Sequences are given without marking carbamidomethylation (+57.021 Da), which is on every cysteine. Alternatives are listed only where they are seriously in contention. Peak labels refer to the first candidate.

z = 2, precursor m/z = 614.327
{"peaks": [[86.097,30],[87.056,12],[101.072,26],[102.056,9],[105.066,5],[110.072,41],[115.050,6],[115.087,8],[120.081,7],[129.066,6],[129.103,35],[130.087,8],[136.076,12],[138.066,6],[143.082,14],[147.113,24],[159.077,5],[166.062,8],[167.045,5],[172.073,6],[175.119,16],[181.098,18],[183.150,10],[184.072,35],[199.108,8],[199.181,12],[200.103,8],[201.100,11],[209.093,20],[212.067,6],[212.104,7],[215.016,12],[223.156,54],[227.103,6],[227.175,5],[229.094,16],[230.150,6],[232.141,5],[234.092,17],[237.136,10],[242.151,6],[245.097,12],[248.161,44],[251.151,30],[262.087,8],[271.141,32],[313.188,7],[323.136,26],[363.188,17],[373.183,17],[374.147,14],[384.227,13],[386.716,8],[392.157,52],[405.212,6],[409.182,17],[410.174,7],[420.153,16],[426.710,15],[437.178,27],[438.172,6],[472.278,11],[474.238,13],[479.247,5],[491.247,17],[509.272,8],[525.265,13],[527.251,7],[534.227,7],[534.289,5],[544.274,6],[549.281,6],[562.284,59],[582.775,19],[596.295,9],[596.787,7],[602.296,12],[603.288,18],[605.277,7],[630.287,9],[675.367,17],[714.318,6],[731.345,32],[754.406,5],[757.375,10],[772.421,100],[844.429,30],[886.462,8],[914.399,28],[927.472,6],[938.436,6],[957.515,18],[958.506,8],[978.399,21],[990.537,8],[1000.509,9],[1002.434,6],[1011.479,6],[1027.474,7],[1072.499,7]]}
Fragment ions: imm L/I = 86.10 | imm N = 87.06 | imm Q = 101.07 | imm E = 102.06 | a2 = 115.09 | b2 = 143.08 | y1 = 175.12 | y2 = 232.14 | b3 = 271.14 | b4 = 384.23 | y9-H2O²⁺ = 534.29 | y5 = 603.29 | y6-NH3 = 714.32 | y6 = 731.35 | b7 = 754.41 | y7 = 844.43 | y8 = 957.52
Peptide: AAQLLQEQNGR
Certainty: 0.99
Other possibilities: nothing close
Elemental formula: C50H86N18O18 | Monoisotopic mass: 1226.6367 Da | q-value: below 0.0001 | Source protein: Carboxylesterase type B domain-containing protein (Esi_0126_0052, D8LDU4) | Protein positions: 398-408 | Taxon: Ectocarpus siliculosus | Order not shown by the fragments: Q8-N9
Looks chimeric with: EPNNPIAQDTK [z=2] - y1 = 147.11 | b2 = 227.10 | y2 = 248.16 | y3 = 363.19 | y4 = 491.25 | y5 = 562.28 | y6 = 675.37 | y7 = 772.42 | y8 = 886.46 | y9 = 1000.51

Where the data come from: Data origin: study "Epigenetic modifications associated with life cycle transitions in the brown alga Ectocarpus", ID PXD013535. This sample is of Ectocarpus siliculosus origin. Conditions of this sample: strain: Ec32; material: histones from isolated nuclei; extract: acid-extracted histones, SDS-PAGE gel band, protease digest. The proteins had been digested by trypsin. MS/MS on Q Exactive HF-X, fragmentation by HCD.